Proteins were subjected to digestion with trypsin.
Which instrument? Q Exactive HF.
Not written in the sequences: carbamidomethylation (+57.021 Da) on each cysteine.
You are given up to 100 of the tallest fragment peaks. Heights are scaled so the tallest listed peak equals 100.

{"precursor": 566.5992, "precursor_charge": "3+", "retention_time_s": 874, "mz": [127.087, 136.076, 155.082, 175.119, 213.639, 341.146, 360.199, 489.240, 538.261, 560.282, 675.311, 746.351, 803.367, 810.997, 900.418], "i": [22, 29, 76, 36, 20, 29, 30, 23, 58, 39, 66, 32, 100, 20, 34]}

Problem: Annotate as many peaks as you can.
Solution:
PG-CO internal: 127.087
imm(Y): 136.076
PG internal: 155.082
y1: 175.119
PGAD internal: 341.146
y3: 360.199
y4: 489.240
b5: 538.261
y5: 560.282
y6: 675.311
y7: 746.351
y8: 803.367
y9: 900.418

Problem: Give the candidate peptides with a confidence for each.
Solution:
- LDHTAPYPGADAEGQR (prob. 0.99)

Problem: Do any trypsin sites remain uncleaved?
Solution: None.

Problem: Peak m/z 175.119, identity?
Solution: The peak at m/z 175.119 comes from y1, that is, the last residue (R), charge 1+.